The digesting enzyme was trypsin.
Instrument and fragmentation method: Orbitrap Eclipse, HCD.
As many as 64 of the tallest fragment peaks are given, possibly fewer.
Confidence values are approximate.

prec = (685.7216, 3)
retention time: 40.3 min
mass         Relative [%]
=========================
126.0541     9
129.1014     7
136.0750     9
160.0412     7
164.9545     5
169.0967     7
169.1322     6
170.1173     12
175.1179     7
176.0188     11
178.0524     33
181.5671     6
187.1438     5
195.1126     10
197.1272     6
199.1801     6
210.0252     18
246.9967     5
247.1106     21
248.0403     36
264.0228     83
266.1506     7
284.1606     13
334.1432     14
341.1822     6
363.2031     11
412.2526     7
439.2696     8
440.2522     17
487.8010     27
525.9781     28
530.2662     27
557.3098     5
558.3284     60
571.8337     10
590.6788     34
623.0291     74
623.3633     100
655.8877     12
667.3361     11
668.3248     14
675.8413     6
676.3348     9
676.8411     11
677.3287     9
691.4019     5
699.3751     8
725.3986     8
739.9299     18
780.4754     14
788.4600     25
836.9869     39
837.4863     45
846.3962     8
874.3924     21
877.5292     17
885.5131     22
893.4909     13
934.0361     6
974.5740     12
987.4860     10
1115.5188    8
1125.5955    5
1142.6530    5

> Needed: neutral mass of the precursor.
Using (m/z − 1.00728) × 3, the mass is 2054.143 Da.

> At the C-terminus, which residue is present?
Arginine, i.e. R.

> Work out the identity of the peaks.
{"175.1179": "y1+", "780.4754": "y7+", "877.5292": "y8+", "439.2696": "y8++", "974.5740": "y9+", "487.8010": "y9++", "571.8337": "y11++", "655.8877": "y13++", "691.4019": "y14++", "739.9299": "y15++", "788.4600": "y16++", "836.9869": "y17++", "885.5131": "y18++", "590.6788": "y18+++", "934.0361": "y19++", "623.0291": "y19+++", "623.3633": "y19+++ iso1", "837.4863": "y17++ iso1"}

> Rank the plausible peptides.
STPPPPPAPAPAPPPALARPR
Reliability: firm, 99%